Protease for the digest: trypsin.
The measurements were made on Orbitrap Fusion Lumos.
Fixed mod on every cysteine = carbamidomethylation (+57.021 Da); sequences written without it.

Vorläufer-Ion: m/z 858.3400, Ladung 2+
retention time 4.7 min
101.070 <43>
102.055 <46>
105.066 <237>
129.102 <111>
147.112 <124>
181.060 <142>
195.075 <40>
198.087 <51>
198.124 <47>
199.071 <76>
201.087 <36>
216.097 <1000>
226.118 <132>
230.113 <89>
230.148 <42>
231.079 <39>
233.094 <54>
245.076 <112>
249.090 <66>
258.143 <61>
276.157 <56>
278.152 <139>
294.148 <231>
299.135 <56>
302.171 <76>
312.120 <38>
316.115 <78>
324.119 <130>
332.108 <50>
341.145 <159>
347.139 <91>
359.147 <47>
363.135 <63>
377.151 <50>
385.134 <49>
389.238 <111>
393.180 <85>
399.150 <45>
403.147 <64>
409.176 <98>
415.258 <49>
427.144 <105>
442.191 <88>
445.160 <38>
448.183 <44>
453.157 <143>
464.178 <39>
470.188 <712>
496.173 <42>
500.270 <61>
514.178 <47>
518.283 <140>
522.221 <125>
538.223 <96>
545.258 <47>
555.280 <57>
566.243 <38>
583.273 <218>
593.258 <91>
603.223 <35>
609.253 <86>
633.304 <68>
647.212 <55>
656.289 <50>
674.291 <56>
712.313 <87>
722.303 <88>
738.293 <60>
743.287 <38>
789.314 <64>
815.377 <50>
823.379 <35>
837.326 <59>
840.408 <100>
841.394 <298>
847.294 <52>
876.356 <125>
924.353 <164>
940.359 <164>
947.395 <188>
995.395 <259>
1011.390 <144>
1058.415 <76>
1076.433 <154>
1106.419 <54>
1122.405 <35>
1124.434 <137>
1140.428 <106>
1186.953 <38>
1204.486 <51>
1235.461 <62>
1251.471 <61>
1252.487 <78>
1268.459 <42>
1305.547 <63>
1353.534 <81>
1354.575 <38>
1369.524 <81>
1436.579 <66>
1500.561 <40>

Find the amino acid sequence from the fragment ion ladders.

The precursor appears at m/z 858.3400 with charge 2+; its neutral mass is 1714.665 Da.

The y ions, taken from the C-terminus, build up from water plus a proton (19.018):
y1 147.112: +128.094 = K
y2 278.152: +131.040 = M
y3 393.180: +115.028 = D
y4 522.221: +129.041 = E
y5 593.258: +71.037 = A
y6 722.303: +129.045 = E
y7 837.326: +115.023 = D
y8 924.353: +87.027 = S
y9 995.395: +71.042 = A
y10 1124.434: +129.039 = E
y11 1252.487: +128.053 = Q
y12 1353.534: +101.047 = T
y13 1500.561: +147.027 = M(+15.99)
From the last y ion up to MH+: 215.11 = possibly K + S (order not shown)

b ions read from the N-terminal end; the starting point is a proton (1.007):
b2 216.097: +215.090 = possibly N + T, or Q + S (order not shown)
b3 363.135: +147.038 = M(+15.99)
b4 464.178: +101.043 = T

What the steps support is <gap 215.090>M(+15.99)TQEASDEAEDMK; they leave the rest open.

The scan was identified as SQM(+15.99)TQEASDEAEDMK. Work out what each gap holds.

215.090 = SQ (calculated 215.091)
Whole peptide: calculated 1714.666 Da, measured 1714.665.

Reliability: 0.99
Peak assignments: 101.070 -> Imm-Q, 102.055 -> Imm-E, 129.102 -> y(1)-H2O, 147.112 -> y(1), 198.087 -> b(2)-H2O, 199.071 -> b(2)-NH3, 216.097 -> b(2), 278.152 -> y(2), 299.135 -> b(3)-CH4SO, 316.115 -> DEA internal, 332.108 -> SDE internal, 363.135 -> b(3), 393.180 -> y(3), 403.147 -> EASD internal, 464.178 -> b(4), 522.221 -> y(4), 593.258 -> y(5), 722.303 -> y(6), 837.326 -> y(7), 924.353 -> y(8), 995.395 -> y(9), 1106.419 -> y(10)-H2O, 1124.434 -> y(10), 1235.461 -> y(11)-NH3, 1252.487 -> y(11), 1353.534 -> y(12), 1436.579 -> y(13)-CH4SO, 1500.561 -> y(13)